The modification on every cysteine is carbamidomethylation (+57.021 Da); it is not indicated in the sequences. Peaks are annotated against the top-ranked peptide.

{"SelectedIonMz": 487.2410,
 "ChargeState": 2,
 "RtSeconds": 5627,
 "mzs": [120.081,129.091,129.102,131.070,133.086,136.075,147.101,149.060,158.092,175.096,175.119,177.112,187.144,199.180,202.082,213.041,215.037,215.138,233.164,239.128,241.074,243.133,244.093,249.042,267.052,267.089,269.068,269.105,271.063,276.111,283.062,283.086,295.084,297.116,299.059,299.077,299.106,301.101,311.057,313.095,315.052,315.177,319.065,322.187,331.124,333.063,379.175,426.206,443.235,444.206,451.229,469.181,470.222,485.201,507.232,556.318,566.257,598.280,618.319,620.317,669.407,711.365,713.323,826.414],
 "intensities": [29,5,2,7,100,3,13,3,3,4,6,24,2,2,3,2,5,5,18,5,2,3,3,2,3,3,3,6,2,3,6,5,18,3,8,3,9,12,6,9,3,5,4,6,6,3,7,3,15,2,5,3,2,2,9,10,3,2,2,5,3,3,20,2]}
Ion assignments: imm(F) = 120.081 | y5 = 713.323 | a2 = 233.164 | y2 = 322.187 | y1 = 175.119 | y3 = 451.229 | y4 = 566.257 | y1-NH3 = 158.092 | y6 = 826.414
Matches:
1. FIFDEFR, probability 0.95
Modified residues: none | Precursor error: -3.2 ppm | Explained intensity: 19% | Cleavages seen: 6 of 6 | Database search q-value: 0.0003 | Protein match: WASH complex subunit 5 (WASHC5, Q12768) | Position in protein: 1150-1156 | Neutral mass: 972.467 Da | Order not shown by the fragments: none

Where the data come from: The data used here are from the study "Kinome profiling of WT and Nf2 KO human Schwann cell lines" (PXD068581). Source species: Homo sapiens. Digestion was done with trypsin. The mass spectrometer used was Q Exactive HF, with HCD as the fragmentation method.